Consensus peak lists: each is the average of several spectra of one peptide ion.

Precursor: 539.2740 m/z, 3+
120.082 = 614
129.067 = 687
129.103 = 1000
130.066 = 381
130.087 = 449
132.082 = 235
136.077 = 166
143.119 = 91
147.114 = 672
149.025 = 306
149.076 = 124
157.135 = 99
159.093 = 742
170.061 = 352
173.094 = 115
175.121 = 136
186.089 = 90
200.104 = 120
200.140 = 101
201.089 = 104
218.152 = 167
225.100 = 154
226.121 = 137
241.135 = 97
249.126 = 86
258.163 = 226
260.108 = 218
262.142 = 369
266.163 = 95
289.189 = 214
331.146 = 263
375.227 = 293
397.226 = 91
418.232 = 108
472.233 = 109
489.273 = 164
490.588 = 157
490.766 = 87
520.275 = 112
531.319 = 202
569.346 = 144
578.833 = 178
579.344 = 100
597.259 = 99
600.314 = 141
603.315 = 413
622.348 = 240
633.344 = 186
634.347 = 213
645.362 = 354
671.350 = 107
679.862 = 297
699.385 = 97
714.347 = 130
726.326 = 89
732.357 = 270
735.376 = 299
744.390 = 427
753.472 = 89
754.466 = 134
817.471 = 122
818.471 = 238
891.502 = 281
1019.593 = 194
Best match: GAEDSHKFVNGVLDK (almost certain)
PTMs: none; Chemical formula: C70H110N20O24; Bond coverage: 12 of 14; Protein match: Transcription antitermination protein NusB (nusB, P0A780); Location: 115-129; Order not shown by the fragments: F8-V9, G11-V12
Explained peaks: 147.114 y1, 262.142 y2, 375.227 y3, 531.319 y5, 266.163 y5++, 645.362 y6, 891.502 y8, 1019.593 y9, 578.833 y10++, 622.348 y11++, 679.862 y12++, 744.390 y13++, 520.275 y14+++, 129.067 b2, 129.103 y1-H2O, 130.087 y1-NH3, 671.350 y12-NH3++, 120.082 imm(F), 579.344 y10++ iso1

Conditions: Source organism: Escherichia coli. Fragmented using HCD.